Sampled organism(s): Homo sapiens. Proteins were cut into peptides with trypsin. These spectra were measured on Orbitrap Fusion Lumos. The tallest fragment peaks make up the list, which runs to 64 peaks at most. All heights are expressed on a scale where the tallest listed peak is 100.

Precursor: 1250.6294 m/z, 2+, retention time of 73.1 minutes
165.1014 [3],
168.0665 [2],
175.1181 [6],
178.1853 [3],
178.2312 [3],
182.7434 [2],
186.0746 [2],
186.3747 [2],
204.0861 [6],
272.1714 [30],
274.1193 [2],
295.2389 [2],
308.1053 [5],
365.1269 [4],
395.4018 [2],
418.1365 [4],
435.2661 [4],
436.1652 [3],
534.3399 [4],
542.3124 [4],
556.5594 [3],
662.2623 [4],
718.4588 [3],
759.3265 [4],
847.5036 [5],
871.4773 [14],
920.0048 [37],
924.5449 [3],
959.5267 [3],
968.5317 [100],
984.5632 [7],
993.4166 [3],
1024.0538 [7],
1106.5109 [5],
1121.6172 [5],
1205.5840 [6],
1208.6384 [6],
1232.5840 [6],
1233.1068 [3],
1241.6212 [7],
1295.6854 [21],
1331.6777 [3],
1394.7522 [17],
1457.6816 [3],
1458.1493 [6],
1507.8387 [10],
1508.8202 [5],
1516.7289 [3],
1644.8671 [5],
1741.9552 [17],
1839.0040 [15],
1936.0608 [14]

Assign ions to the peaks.
175.1181 y(1) +R, 435.2661 y(3) +LF, 534.3399 y(4) +V, 718.4588 y(6) +LA, 847.5036 y(7) +E, 984.5632 y(8) +H, 1121.6172 y(9) +H, 1208.6384 y(10) +S, 1295.6854 y(11) +S, 1394.7522 y(12) +V, 1507.8387 y(13) +L, 1644.8671 y(14) +H, 1741.9552 y(15) +P, 871.4773 y(15)++, 1839.0040 y(16) +P, 920.0048 y(16)++, 1936.0608 y(17) +P, 968.5317 y(17)++, 308.1053 b(2) +FC[+57.0215], 365.1269 b(3) +G, 436.1652 b(4) +A, 662.2623 b(6) +EP, 759.3265 b(7) +P, 993.4166 b(9) +PH, 1106.5109 b(10) +L, 1205.5840 b(11) +V, 959.5267 y(17)-H2O++, 1024.0538 y(18)-H2O++, 1241.6212 parent-H2O++, 418.1365 C[+57.0215]GAE internal, 542.3124 PPPHL internal

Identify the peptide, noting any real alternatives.
FC[+57.0215]GAEPPPHLVSSHHELAVLFR
Chance of being right: 0.99

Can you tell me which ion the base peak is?
Peak m/z 968.5317 -> y(17)++: the last 17 residues (PPPHLVSSHHELAVLFR), charge 2+.